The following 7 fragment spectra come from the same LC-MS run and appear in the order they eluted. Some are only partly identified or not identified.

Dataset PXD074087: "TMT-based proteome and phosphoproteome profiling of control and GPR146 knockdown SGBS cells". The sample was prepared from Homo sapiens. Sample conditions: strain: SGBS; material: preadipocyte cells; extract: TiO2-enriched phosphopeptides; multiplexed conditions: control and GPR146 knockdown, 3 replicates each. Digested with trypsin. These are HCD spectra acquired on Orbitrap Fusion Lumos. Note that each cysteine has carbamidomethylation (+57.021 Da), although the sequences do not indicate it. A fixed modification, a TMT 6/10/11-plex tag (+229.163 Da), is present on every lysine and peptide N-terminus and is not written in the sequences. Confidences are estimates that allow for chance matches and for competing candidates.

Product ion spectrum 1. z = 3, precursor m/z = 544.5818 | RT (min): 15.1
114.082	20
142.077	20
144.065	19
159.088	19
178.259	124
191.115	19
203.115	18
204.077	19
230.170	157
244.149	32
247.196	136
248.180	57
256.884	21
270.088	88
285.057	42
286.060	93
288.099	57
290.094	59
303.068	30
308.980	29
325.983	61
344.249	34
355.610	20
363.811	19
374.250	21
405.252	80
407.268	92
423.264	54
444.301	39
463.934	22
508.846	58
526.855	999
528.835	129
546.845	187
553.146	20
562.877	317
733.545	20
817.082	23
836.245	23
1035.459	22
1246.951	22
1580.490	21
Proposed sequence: no reliable match
Neutral mass: 1630.724 Da

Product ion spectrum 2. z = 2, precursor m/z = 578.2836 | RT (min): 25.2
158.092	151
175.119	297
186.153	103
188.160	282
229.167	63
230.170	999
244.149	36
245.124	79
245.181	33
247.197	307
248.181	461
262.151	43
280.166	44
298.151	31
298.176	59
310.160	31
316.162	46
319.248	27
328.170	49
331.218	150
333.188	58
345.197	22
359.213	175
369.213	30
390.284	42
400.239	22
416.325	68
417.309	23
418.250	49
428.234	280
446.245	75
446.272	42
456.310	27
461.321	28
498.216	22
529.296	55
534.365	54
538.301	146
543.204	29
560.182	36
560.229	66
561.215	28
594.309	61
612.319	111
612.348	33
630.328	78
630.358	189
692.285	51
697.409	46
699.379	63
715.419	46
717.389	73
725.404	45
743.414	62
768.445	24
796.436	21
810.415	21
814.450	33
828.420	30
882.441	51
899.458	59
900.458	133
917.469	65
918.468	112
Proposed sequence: ES(ph)PSLASR
Probability correct: 0.85
Alternative assignments: nothing close
Error: -0.8 ppm; Neutral mass: 1154.553 Da; Stretches of unproven order: P3-S4
Fragment ions: 175.119 y1, 262.151 y2, 333.188 y3, 446.272 y4, 630.358 y6, 359.213 b1, 158.092 y1-NH3, 245.124 y2-NH3, 316.162 y3-NH3, 612.348 y6-H2O, 699.379 y7-H3PO4, 428.234 b2-H3PO4, 612.319 b4-H3PO4, 692.285 b4-H2O, 725.404 b5-H3PO4, 796.436 b6-H3PO4, 331.218 a1, 498.216 a2, 529.296 parent-H3PO4 2+, 280.166 int. PSL-H2O, 298.176 int. PSL, 369.213 int. PSLA, 230.170 whole tag

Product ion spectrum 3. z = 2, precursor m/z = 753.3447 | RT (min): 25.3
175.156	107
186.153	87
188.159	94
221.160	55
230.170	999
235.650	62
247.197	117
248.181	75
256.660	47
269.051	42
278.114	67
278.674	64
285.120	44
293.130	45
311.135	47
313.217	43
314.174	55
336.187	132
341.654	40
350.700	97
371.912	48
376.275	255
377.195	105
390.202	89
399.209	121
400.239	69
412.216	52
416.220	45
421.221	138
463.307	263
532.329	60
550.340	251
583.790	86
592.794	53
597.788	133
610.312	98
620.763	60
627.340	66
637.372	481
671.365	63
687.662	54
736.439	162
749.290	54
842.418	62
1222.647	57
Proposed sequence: HS(ph)PAS(ph)SSSK
Probability correct: 0.45
Alternative assignments: HS(ph)PASS(ph)SSK [0.15]
The doubt is over which residue is modified.
Neutral mass: 1504.675 Da
Fragment ions (best match): 376.275 y1, 463.307 y2, 550.340 y3, 637.372 y4, 532.329 y3-H2O, 230.170 whole tag

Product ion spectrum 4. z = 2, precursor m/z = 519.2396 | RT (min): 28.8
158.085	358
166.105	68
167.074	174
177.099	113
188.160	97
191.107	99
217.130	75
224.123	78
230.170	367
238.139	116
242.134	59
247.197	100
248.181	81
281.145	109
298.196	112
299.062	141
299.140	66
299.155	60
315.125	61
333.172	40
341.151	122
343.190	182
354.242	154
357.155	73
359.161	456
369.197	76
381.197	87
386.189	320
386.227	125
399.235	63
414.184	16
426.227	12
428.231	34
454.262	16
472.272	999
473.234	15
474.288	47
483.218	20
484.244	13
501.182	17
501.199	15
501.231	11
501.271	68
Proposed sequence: QSS(ph)GHGR
Probability correct: 0.25
Alternative assignments: QS(ph)SGHGR [0.05]
The doubt is over which residue is modified.
Neutral mass: 1036.465 Da
Fragment ions (best match): 369.197 y3, 426.227 y4, 428.231 b2-NH3, 230.170 whole tag

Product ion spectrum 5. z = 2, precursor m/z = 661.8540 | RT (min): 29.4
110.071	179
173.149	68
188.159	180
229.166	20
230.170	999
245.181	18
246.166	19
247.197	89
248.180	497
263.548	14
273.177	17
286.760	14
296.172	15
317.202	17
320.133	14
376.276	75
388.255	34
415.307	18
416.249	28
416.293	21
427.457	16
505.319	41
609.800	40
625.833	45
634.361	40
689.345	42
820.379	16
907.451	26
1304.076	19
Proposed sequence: WGTDEEK
Probability correct: 0.65
Alternative assignments: nothing close
Neutral mass: 1321.693 Da
Fragment ions: 376.276 y1, 505.319 y2, 634.361 y3, 907.451 y6, 416.249 b1, 689.345 b4, 388.255 a1, 230.170 whole tag

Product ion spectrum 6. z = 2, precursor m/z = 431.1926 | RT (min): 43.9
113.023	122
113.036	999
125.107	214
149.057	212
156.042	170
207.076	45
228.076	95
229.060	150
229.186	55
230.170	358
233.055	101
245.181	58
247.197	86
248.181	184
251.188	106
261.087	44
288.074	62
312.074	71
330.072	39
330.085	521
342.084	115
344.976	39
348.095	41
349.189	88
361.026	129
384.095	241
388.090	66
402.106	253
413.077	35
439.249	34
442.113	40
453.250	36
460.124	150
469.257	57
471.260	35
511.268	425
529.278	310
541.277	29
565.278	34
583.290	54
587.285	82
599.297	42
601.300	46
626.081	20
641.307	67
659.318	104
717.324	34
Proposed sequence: no peptide assigned
Neutral mass: 860.371 Da

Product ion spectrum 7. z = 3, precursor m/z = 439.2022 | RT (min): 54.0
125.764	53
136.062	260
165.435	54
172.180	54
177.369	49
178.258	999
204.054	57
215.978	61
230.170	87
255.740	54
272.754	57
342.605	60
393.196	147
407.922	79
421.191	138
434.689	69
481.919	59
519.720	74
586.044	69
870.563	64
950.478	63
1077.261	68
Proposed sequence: unknown
Neutral mass: 1314.585 Da